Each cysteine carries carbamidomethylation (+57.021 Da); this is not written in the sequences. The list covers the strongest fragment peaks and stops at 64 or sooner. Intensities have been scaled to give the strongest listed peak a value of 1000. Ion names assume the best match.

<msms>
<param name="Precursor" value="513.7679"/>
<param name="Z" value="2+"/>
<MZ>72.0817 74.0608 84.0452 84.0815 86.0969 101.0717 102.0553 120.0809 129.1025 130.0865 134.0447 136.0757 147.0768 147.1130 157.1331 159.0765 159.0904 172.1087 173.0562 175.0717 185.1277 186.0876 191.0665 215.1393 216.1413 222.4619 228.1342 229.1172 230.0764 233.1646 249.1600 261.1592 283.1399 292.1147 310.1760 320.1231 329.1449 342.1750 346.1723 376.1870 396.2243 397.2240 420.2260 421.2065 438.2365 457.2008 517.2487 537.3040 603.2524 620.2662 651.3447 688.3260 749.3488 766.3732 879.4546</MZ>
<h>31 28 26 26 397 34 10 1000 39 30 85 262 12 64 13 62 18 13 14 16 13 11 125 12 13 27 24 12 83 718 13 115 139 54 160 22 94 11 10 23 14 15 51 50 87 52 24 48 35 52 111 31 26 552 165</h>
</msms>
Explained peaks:
imm V	72.0817
imm Q-NH3	84.0452
imm K-NH3	84.0815
imm L/I	86.0969
imm Q	101.0717
imm F	120.0809
y1-H2O	129.1025
y1-NH3	130.0865
imm Y	136.0757
y1	147.1130
int(VQ)	228.1342
int(LD)	229.1172
int(DN)	230.0764
a2	233.1646
b2	261.1592
y2	310.1760
int(DNV)	329.1449
int(NVQ)	342.1750
b3	376.1870
y3-H2O	420.2260
y3-NH3	421.2065
y3	438.2365
int(DNVQ)	457.2008
y4	537.3040
y5	651.3447
y6-NH3	749.3488
y6	766.3732
y7	879.4546
Leading candidate: FLDNVQYK, very strong, 99%
Modifications: none | Chemical formula: C48H71N11O14 | Monoisotopic mass: 1025.5182 Da | Error: +3.0 ppm | Measured neutral mass: 1025.521 Da | Order not fixed by the main ion series: none

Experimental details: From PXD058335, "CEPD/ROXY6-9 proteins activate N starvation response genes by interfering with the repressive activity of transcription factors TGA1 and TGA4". Sample species: Arabidopsis thaliana. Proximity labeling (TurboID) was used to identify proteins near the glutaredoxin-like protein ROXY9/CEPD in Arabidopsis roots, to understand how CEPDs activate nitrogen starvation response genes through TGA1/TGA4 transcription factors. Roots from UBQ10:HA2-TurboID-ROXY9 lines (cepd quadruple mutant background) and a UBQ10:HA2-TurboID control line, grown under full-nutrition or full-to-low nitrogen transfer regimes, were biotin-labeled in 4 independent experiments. Experimental condition: strain: Col-0; material: root; treatment: biotin 150 µM, 1 h; extract: streptavidin pull-down of biotinylated proteins. Peptides were generated by digestion with trypsin. Instrument | Q Exactive HF. Peaks come from MaxQuant's processed lists, in which most multiply charged fragments are given as 1+.